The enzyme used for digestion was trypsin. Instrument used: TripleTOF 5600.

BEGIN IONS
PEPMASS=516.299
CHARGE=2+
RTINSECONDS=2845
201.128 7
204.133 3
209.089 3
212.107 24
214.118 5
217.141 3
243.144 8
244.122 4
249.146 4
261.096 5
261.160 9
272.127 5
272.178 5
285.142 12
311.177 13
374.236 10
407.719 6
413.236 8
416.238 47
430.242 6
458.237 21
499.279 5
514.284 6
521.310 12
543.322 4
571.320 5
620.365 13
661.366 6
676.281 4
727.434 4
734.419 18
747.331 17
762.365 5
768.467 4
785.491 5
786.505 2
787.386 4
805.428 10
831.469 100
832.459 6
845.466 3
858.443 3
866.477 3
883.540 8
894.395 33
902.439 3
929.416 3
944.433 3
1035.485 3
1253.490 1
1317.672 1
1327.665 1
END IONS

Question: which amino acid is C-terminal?
K, that is, lysine.

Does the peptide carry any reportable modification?
Modifications to report: none.

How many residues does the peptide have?
Residue count: 9.

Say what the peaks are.
261.16 is y2 +NK, 374.24 is y3 +I, 521.31 is y4 +F, 620.37 is y5 +V, 734.42 is y6 +N, 831.47 is y7 +P, 416.24 is y7^2, 243.14 is y2-18, 407.72 is y7-17^2, 214.12 is NV internal, 458.24 is PNVF internal, 571.32 is PNVFI internal

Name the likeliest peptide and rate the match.
TVPNVFINK, high, 99%

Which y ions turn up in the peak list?
y2, y3, y4, y5, y6 and y7.

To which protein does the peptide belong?
thioredoxin-disulfide reductase (NADPH) (TrxR3b, A0A068QLY7), residues 77 to 85; number of other genes with the same peptide: 2.

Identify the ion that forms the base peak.
Identity of m/z 831.469: y7 - the last 7 residues (PNVFINK), charge 1+.